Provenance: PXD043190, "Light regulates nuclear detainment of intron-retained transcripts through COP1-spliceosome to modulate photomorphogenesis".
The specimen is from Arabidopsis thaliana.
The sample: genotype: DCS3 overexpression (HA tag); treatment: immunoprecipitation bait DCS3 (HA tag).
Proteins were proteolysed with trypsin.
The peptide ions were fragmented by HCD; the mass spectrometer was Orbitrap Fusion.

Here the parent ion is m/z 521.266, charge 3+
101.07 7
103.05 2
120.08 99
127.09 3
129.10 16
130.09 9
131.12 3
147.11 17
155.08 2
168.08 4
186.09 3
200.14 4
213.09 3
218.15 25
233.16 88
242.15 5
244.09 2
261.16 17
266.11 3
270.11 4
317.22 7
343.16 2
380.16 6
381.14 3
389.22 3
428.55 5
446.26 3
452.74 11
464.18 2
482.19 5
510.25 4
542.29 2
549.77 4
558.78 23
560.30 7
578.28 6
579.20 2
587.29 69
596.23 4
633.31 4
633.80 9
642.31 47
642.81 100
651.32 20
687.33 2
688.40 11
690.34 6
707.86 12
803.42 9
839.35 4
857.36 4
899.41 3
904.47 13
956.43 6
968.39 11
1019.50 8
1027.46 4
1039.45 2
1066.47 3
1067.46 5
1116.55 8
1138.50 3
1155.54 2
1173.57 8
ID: FLQGPDTDKNEVAK - high, 99%
Modifications: none
Chemical formula: C68H108N18O24
Monoisotopic mass: 1560.7784 Da
Intensity explained: 83%
Backbone bonds with an ion: 12 of 13
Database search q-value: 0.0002
Observed mass: 1560.776 Da
Assignments: y1 = 147.11, y2 = 218.15, y3 = 317.22, y4 = 446.26, y5 = 560.30, y6 = 688.40, y7 = 803.42, y8 = 904.47, y8^2 = 452.74, y9 = 1019.50, y9^2 = 510.25, y11 = 1173.57, y11^2 = 587.29, y12^2 = 651.32, y13^2 = 707.86, b2 = 261.16, b3 = 389.22, y1-18 = 129.10, y1-17 = 130.09, y2-18 = 200.14, y5-18 = 542.29, y11-18^2 = 578.28, y12-18^2 = 642.31, y12-17^2 = 642.81, b8-17 = 857.36, a2 = 233.16, int. GP-28 = 127.09, int. GP = 155.08, int. QG = 186.09, int. PD = 213.09, int. LQ = 242.15, int. NE = 244.09, int. GPD = 270.11, int. NEV = 343.16, imm Q = 101.07, imm F = 120.08